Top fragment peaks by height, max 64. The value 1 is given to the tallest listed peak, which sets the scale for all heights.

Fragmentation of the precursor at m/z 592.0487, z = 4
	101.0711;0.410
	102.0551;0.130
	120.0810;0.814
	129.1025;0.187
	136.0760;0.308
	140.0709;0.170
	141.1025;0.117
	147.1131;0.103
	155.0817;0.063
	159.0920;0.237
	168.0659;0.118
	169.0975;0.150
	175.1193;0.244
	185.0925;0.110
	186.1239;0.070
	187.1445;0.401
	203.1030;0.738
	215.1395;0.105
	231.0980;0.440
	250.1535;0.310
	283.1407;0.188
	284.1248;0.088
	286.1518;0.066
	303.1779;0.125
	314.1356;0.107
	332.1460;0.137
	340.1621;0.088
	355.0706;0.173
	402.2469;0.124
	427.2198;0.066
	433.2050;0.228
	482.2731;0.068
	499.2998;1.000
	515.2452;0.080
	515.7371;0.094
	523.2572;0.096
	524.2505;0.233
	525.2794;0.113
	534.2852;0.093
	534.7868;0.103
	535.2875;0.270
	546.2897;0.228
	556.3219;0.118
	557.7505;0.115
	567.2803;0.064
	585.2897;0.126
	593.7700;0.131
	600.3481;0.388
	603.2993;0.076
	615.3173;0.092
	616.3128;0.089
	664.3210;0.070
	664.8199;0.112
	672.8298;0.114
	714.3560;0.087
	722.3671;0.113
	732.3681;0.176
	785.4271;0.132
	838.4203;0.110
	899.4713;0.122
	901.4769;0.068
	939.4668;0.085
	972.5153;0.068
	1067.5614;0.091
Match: TETITGFQVDAIPANGQTPVQR and a sodium ion in place of a proton (+21.982 Da), position not fixed by the fragments [very likely, 90%]
Protein match: Fibronectin (Fn1, P11276); Protein positions: 1928-1949
Interpreted peaks:
	101.0711;0.410 imm(Q)
	102.0551;0.130 imm(E)
	120.0810;0.814 imm(F)
	129.1025;0.187 unknown
	136.0760;0.308 unknown
	140.0709;0.170 unknown
	141.1025;0.117 int. PA-CO
	147.1131;0.103 unknown
	155.0817;0.063 unknown
	159.0920;0.237 unknown
	168.0659;0.118 unknown
	169.0975;0.150 int. PA
	175.1193;0.244 y1
	185.0925;0.110 unknown
	186.1239;0.070 unknown
	187.1445;0.401 int. TI-CO
	203.1030;0.738 a2
	215.1395;0.105 int. TI
	231.0980;0.440 b2
	250.1535;0.310 y4²⁺
	283.1407;0.188 int. PAN
	284.1248;0.088 unknown
	286.1518;0.066 y2-NH3
	303.1779;0.125 y2
	314.1356;0.107 b3-H2O
	332.1460;0.137 b3
	340.1621;0.088 int. PANG
	355.0706;0.173 unknown
	402.2469;0.124 y3
	427.2198;0.066 b4-H2O
	433.2050;0.228 unknown
	482.2731;0.068 y4-NH3
	499.2998;1.000 y4
	515.2452;0.080 unknown
	515.7371;0.094 unknown
	523.2572;0.096 unknown
	524.2505;0.233 unknown
	525.2794;0.113 y10-H2O²⁺
	534.2852;0.093 y10²⁺
	534.7868;0.103 y10²⁺ isotope
	535.2875;0.270 unknown
	546.2897;0.228 unknown
	556.3219;0.118 unknown
	557.7505;0.115 unknown
	567.2803;0.064 unknown
	585.2897;0.126 b6-H2O
	593.7700;0.131 unknown
	600.3481;0.388 y5
	603.2993;0.076 b6
	615.3173;0.092 unknown
	616.3128;0.089 unknown
	664.3210;0.070 unknown
	664.8199;0.112 unknown
	672.8298;0.114 unknown
	714.3560;0.087 unknown
	722.3671;0.113 unknown
	732.3681;0.176 unknown
	785.4271;0.132 y7
	838.4203;0.110 unknown
	899.4713;0.122 y8
	901.4769;0.068 unknown
	939.4668;0.085 unknown
	972.5153;0.068 unknown
	1067.5614;0.091 y10

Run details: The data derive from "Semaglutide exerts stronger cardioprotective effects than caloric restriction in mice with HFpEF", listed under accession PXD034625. This sample is of Mus musculus origin. Sample conditions: material: blood plasma. Enzyme used for proteolysis: trypsin. The method of fragmentation was HCD.